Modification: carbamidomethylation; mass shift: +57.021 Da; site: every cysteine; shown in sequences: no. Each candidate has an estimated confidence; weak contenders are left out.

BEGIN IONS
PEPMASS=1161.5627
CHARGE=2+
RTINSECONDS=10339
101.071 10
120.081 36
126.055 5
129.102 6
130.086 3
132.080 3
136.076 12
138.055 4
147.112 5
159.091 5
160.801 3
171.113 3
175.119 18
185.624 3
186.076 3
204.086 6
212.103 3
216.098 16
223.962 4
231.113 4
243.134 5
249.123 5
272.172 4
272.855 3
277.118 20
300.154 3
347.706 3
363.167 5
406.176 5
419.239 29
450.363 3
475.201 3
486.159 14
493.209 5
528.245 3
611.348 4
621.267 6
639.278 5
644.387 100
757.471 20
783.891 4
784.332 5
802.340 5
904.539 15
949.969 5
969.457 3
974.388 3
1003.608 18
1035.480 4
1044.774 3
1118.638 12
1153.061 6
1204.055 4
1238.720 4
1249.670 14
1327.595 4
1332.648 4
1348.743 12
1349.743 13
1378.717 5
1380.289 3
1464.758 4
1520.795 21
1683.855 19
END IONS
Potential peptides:
1. EFFSQYGDVMDVFIPKPFR | confident
Formula: C111H156N24O29S
Theoretical neutral mass: 2321.1191 Da
Precursor mass error: -3.5 ppm
Intensity explained: 75%
Cleavages seen: 13 of 18
From protein: TAR DNA-binding protein 43 (TARDBP, Q13148)
Residues: 209-227
Species: Homo sapiens
Precursor neutral mass: 2321.111 Da
Residues whose order the peaks leave open: E1-F2, S4-Q5, G7-D8, P15-K16, P17-F18
Peak labels: 175.12 -> y1, 419.24 -> y3, 644.39 -> y5, 757.47 -> y6, 904.54 -> y7, 1003.61 -> y8, 1118.64 -> y9, 1249.67 -> y10, 1348.74 -> y11, 1520.80 -> y13, 1683.86 -> y14, 949.97 -> y16++, 277.12 -> b2, 639.28 -> b5, 802.34 -> b6, 974.39 -> b8, 406.18 -> b3-H2O, 493.21 -> b4-H2O, 621.27 -> b5-H2O, 784.33 -> b6-H2O, 249.12 -> a2, 1153.06 -> prec-NH3++, 216.10 -> int(SQ), 363.17 -> int(FSQ), 101.07 -> immonium Q, 120.08 -> immonium F, 136.08 -> immonium Y, 1349.74 -> y11 iso1

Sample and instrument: Sample source (organism): Homo sapiens. Recorded for this sample: method: strong cation exchange fractionation; extract: strong cation exchange peptide fraction; fraction: SCX fraction X. Protease: trypsin. Ion dissociation was performed by HCD.